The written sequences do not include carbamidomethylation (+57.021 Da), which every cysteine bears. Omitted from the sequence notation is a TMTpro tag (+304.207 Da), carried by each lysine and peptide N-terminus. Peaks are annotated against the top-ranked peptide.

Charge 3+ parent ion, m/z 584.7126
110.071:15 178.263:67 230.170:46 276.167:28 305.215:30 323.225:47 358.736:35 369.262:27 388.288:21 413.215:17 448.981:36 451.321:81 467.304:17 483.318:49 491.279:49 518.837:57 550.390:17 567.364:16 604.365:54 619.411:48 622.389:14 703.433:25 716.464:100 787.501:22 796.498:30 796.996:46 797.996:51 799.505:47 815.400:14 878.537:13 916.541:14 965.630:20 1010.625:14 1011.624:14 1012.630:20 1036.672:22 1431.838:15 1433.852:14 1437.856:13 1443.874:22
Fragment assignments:
451.32: y1
619.41: y3
716.46: y4
358.74: y4++
787.50: y5
916.54: y6
369.26: b1++
965.63: b3
483.32: b3++
1036.67: b4
518.84: b4++
567.36: b5++
305.22: cleaved tag
Hits:
- KVEAPPAK [99%]
PTMs: only the fixed ones; Chemical formula: C62[13C]21H141N13[15N]6O20; Precursor error: +1.9 ppm; Matched intensity: 40%; Backbone bonds with an ion: 6 of 7; Protein match: Titin (Ttn, A2ASS6); Taxon: Mus musculus; Stretches of unproven order: P6-A7

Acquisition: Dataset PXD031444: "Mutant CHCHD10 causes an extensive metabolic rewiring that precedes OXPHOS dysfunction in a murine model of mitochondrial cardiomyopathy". organism=Mus musculus. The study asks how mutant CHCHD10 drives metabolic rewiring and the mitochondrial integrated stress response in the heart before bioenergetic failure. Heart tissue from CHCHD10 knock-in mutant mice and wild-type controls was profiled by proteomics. Sample conditions: material: heart. Proteolytic enzyme: trypsin. Acquisition: HCD on Orbitrap Fusion Lumos.